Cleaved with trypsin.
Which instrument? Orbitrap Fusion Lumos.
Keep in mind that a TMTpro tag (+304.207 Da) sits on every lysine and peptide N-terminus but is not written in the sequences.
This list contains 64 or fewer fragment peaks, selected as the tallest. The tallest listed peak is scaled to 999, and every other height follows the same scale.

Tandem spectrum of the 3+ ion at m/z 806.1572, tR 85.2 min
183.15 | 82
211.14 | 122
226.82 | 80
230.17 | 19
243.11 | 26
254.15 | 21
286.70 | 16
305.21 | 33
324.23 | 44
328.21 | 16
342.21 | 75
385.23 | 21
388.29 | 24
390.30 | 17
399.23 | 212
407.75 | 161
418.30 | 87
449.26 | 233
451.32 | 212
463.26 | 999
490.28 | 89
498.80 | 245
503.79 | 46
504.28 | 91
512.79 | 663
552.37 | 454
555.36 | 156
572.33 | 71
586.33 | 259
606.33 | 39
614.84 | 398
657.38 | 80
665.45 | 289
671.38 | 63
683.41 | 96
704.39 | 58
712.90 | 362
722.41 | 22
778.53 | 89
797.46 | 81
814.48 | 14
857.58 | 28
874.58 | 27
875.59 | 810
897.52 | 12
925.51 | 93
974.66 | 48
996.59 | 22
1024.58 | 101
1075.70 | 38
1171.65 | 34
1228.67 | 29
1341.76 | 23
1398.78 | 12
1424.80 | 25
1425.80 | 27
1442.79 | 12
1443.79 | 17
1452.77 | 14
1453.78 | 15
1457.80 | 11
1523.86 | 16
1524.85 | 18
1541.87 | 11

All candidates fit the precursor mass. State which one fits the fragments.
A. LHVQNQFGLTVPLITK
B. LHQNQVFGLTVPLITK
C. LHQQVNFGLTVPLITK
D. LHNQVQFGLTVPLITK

Answer: B

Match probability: 0.99
Fragment matches: 183.15 int. PL-CO, 211.14 int. PL, 243.11 int. QN, 305.21 tag ion, 324.23 y3-H2O 2+, 342.21 b3 2+, 390.30 a1, 399.23 b4 2+, 418.30 b1, 451.32 y1, 463.26 b5 2+, 503.79 b6-H2O 2+, 504.28 b6-NH3 2+, 512.79 b6 2+, 552.37 y2, 555.36 b2, 586.33 b7 2+, 606.33 b8-NH3 2+, 614.84 b8 2+, 665.45 y3, 671.38 b9 2+, 683.41 b3, 712.90 b10-H2O 2+, 778.53 y4, 797.46 b4, 857.58 y5-H2O, 875.59 y5, 897.52 a5, 925.51 b5, 974.66 y6, 996.59 a6, 1024.58 b6, 1075.70 y7, 1171.65 b7, 1228.67 b8, 1341.76 b9, 1424.80 b10-H2O, 1425.80 b10-H2O M+1, 1442.79 b10, 1443.79 b10 M+1, 1523.86 b11-H2O, 1524.85 b11-NH3, 1541.87 b11